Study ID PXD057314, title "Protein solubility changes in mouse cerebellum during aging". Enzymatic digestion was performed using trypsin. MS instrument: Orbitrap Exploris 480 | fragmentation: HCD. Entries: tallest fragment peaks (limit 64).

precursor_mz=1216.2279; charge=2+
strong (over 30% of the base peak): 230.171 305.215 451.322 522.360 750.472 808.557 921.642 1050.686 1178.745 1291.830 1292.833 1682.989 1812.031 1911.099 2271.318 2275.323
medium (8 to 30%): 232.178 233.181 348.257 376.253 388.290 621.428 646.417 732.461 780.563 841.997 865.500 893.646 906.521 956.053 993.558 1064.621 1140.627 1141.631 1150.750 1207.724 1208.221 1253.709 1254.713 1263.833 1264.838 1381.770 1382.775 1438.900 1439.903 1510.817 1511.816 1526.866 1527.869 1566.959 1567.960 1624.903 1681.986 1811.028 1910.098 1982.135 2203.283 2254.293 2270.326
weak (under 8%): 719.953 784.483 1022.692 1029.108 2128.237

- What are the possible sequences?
  (tmtpro)-AK(tmtpro)LEQLFQDEVAK(tmtpro) 99%

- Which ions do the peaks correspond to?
  cleaved tag = 305.215, a1 = 348.257, b1 = 376.253, y1 = 451.322, y2 = 522.360, y3 = 621.428, b6(2+) = 646.417, b7(2+) = 719.953, y4-H2O = 732.461, y4 = 750.472, a2 = 780.563, b2 = 808.557, y5 = 865.500, a3 = 893.646, b3 = 921.642, y6 = 993.558, a4 = 1022.692, b4 = 1050.686, y7 = 1140.627, y7 M+1 = 1141.631, a5 = 1150.750, b5 = 1178.745, parent-NH3(2+) = 1207.724, parent-NH3(2+) M+1 = 1208.221, y8 = 1253.709, y8 M+1 = 1254.713, a6 = 1263.833, a6 M+1 = 1264.838, b6 = 1291.830, b6 M+1 = 1292.833, y9 = 1381.770, y9 M+1 = 1382.775, b7 = 1438.900, b7 M+1 = 1439.903, y10 = 1510.817, y10 M+1 = 1511.816, b8 = 1566.959, b9 = 1681.986, b10 = 1811.028, b11 = 1910.098

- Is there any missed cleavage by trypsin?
  1, C-terminal to K2.

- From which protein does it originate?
  Plectin (Plec, Q9QXS1), residues 2659 to 2671.

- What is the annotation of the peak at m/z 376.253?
  m/z 376.253 is labelled b1, which refers to the first residue (A), charge 1+.